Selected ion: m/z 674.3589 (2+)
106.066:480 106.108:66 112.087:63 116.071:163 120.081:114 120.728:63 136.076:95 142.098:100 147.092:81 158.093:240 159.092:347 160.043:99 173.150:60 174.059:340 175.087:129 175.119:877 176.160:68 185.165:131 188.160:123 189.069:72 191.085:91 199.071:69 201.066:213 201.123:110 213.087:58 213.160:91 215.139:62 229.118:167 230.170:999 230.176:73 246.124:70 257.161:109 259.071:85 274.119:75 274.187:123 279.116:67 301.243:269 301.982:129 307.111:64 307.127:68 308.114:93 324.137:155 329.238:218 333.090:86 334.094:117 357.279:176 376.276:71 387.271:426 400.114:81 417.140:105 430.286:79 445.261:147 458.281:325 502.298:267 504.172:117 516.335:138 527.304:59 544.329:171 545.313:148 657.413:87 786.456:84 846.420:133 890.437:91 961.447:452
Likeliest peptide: [+229.1629]-VESWDDLVR
Posterior probability: 99%
Precursor mass error: -0.1 ppm; Matched intensity: 52%; Protein match: Clathrin heavy chain (Chc, P29742); Species: Drosophila melanogaster; Measured neutral mass: 1346.703 Da
Labelled peaks:
106.066 480 unassigned
106.108 66 unassigned
112.087 63 imm. R-NH3
116.071 163 unassigned
120.081 114 unassigned
120.728 63 unassigned
136.076 95 unassigned
142.098 100 unassigned
147.092 81 unassigned
158.093 240 y1-NH3
159.092 347 imm. W
160.043 99 unassigned
173.150 60 unassigned
174.059 340 unassigned
175.087 129 unassigned
175.119 877 y1
176.160 68 unassigned
185.165 131 unassigned
188.160 123 unassigned
189.069 72 unassigned
191.085 91 unassigned
199.071 69 unassigned
201.066 213 unassigned
201.123 110 unassigned
213.087 58 unassigned
213.160 91 unassigned
215.139 62 unassigned
229.118 167 unassigned
230.170 999 whole tag
230.176 73 unassigned
246.124 70 unassigned
257.161 109 y2-NH3
259.071 85 unassigned
274.119 75 unassigned
274.187 123 y2
279.116 67 unassigned
301.243 269 a1
301.982 129 unassigned
307.111 64 unassigned
307.127 68 unassigned
308.114 93 unassigned
324.137 155 unassigned
329.238 218 b1
333.090 86 unassigned
334.094 117 unassigned
357.279 176 unassigned
376.276 71 unassigned
387.271 426 y3
400.114 81 unassigned
417.140 105 int. WDD
430.286 79 a2
445.261 147 unassigned
458.281 325 b2
502.298 267 y4
504.172 117 int. SWDD
516.335 138 unassigned
527.304 59 b3-H2O
544.329 171 unassigned
545.313 148 b3
657.413 87 unassigned
786.456 84 unassigned
846.420 133 b5
890.437 91 y7
961.447 452 b6

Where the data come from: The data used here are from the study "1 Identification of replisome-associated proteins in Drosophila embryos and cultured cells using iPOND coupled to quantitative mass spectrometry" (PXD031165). The sample under study is from Drosophila melanogaster. Sample conditions: material: whole embryos; time: 3-5 h after egg laying (post-MZT); extract: iPOND streptavidin pull-down of EdU-labelled nascent chromatin; multiplexed conditions: EdU pulse and thymidine chase replicates. Digestion: trypsin. For these spectra the fragmentation method was HCD.